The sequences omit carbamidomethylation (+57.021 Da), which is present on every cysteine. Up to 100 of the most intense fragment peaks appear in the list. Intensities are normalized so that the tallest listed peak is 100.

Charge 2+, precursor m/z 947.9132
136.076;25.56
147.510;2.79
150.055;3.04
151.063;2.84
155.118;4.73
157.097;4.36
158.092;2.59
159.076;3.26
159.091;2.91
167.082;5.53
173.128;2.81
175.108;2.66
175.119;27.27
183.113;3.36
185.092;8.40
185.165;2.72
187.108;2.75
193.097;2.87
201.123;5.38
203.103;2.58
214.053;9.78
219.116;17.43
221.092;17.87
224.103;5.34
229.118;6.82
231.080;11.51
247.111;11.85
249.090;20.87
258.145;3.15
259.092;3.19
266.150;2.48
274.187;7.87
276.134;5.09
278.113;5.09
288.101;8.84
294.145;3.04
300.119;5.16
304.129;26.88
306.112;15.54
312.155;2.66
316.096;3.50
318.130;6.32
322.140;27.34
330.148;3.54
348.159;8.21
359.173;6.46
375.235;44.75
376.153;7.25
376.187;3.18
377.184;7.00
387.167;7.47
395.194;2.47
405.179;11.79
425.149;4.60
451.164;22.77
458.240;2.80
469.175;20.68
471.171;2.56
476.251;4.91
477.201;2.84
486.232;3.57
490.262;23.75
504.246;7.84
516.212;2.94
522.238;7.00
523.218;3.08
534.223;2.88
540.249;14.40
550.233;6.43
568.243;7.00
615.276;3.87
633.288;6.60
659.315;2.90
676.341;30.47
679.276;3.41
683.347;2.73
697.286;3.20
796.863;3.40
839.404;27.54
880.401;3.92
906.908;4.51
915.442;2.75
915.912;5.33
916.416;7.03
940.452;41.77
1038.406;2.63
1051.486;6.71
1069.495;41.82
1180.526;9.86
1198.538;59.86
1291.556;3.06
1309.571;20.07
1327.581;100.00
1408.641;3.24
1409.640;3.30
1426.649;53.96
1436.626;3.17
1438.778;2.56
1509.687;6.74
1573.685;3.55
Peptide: YGTM[Oxidation]VEEETYWDTVR (99%)
Modified residues: oxidation on M4 | Formula: C83H119N19O30S | Error: +1.5 ppm | Bonds covered: 13 of 14 | Source protein: Glutamyl-tRNA(Gln) amidotransferase subunit A (gatA, B5Y6V0) | Organism: Coprothermobacter proteolyticus | Order not fixed by the main ion series: Y1-G2
Assignments:
y(1) 175.119
y(2) 274.187
y(3) 375.235
y(4) 490.262
y(5) 676.341
y(6) 839.404
y(7) 940.452
y(8) 1069.495
y(9) 1198.538
y(10) 1327.581
y(11) 1426.649
y(12) 1573.685
b(2) 221.092
b(3) 322.140
b(4) 469.175
b(5) 568.243
b(6) 697.286
y(1)-NH3 158.092
y(5)-NH3 659.315
y(8)-H2O 1051.486
y(9)-H2O 1180.526
y(10)-H2O 1309.571
y(11)-H2O 1408.641
y(12)-CH4SO 1509.687
b(3)-H2O 304.129
b(4)-CH4SO 405.179
b(4)-H2O 451.164
b(5)-CH4SO 504.246
b(5)-H2O 550.233
b(6)-CH4SO 633.288
b(6)-H2O 679.276
b(9)-H2O 1038.406
a(2) 193.097
a(3) 294.145
a(5) 540.249
precursor-CH4SO^2 915.912
GT internal 159.076
TV-CO internal 173.128
TV-H2O internal 183.113
TV internal 201.123
M[Oxidation]V-CO internal 219.116
VE internal 229.118
TM[Oxidation]-H2O internal 231.080
M[Oxidation]V internal 247.111
TM[Oxidation] internal 249.090
EE internal 259.092
GTM[Oxidation]-H2O internal 288.101
GTM[Oxidation] internal 306.112
TM[Oxidation]V-H2O internal 330.148
TM[Oxidation]V internal 348.159
M[Oxidation]VE internal 376.153
TM[Oxidation]VE internal 477.201
Y immonium 136.076
W immonium 159.091
precursor-CH4SO^2 M+1 916.416
y(11)-H2O M+1 1409.640

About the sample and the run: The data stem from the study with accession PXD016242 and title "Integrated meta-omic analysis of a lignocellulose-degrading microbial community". Conditions of this sample: organism: SEM1b microbial consortium (Ruminiclostridium thermocellum, Coprothermobacter proteolyticus, Methanothermobacter thermautotrophicus and others); material: cells from culture; medium: spruce cellulose medium; time: 23 h. The peptides result from digestion with trypsin. Acquisition details: instrument Q Exactive, fragmentation HCD.